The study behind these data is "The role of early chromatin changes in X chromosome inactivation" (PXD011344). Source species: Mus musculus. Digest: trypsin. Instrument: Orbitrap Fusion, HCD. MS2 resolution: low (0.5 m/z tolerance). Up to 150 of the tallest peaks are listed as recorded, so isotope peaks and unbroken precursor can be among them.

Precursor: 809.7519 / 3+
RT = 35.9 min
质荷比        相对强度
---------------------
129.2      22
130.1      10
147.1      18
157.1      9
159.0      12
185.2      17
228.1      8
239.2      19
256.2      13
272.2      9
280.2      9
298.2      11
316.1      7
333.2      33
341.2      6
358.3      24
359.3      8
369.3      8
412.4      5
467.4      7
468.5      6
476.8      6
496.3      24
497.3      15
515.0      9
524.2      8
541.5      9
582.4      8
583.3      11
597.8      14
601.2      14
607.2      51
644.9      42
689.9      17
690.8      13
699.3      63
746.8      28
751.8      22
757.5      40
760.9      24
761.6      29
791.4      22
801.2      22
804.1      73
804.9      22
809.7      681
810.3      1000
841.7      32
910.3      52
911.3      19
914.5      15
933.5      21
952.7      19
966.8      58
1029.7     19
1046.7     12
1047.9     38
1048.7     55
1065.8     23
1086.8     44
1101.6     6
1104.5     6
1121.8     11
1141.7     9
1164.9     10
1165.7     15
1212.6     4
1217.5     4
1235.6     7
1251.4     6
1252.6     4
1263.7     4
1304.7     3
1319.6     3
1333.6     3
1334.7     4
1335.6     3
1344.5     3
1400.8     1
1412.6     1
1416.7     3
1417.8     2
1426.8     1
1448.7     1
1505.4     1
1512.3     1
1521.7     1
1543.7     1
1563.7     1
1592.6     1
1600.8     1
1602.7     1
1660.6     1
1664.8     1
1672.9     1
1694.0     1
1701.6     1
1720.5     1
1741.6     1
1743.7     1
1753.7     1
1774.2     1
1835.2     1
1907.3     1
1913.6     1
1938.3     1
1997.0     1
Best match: VRPLNSREEELGEATHIYWK
ID confidence: 0.98
Mods: none; Formula: C108H167N31O33; Calculated mass: 2426.2343 Da; Mass error: -0.2 ppm; Share of listed intensity explained: 19%; Backbone bonds with an ion: 12 of 19; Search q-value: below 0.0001; Species: Mus musculus
Marked peaks: 804.1 precursor-18(3+), 699.3 b18(3+), 966.8 b17(2+), 910.3 b16(2+), 607.2 b16(3+), 1086.8 y18(2+), 644.9 b17(3+), 333.2 y2, 841.7 b15(2+), 496.3 y3, 791.4 b14(2+), 952.7 b8, 147.1 y1, 256.2 b2, 159.0 immonium W, 1164.9 y19(2+), 541.5 b9(2+), 1104.5 y9, 476.8 b8(2+), 412.4 b7(2+)